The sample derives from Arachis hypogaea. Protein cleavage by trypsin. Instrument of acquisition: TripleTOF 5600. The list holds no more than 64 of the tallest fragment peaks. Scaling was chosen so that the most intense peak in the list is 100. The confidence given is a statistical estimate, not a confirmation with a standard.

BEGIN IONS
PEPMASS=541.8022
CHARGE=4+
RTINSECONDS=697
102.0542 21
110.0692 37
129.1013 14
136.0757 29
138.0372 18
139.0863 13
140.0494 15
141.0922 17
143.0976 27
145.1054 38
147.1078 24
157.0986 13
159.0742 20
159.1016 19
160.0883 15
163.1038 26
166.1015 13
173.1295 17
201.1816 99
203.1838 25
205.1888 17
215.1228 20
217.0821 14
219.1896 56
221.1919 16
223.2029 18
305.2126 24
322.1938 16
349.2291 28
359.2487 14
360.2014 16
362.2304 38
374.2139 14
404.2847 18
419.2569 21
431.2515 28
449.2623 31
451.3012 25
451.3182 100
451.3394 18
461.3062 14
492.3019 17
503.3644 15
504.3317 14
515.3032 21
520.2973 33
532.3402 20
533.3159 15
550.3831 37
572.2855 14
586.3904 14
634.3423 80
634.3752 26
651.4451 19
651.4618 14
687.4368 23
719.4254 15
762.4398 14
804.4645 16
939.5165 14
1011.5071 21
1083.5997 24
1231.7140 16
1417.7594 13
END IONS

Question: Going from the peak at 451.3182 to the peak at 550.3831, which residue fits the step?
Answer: The separation is 99.0649, consistent with valine (V) at residue mass 99.0684.

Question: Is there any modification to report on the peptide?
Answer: Yes. Modification entry: an iTRAQ 8-plex tag on the N-terminus and an iTRAQ 8-plex tag on K16.

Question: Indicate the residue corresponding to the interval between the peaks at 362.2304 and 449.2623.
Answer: The gap amounts to 87.0319; the matching residue is serine (S) at residue mass 87.0320.

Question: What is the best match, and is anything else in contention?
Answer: [+304.2054]-GSANLGEGASESLHVK[+304.2054]
Conf.: high
Also possible: none

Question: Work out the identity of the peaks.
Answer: 451.3182 (y1), 550.3831 (y2), 687.4368 (y3), 1231.7140 (y9), 1417.7594 (y11), 362.2304 (b1), 449.2623 (b2), 520.2973 (b3), 634.3423 (b4), 804.4645 (b6), 431.2515 (b2-H2O), 492.3019 (a3), 102.0542 (imm. E), 110.0692 (imm. H), 305.2126 (cleaved tag)

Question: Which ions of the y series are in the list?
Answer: y1, y2, y3, y9 and y11.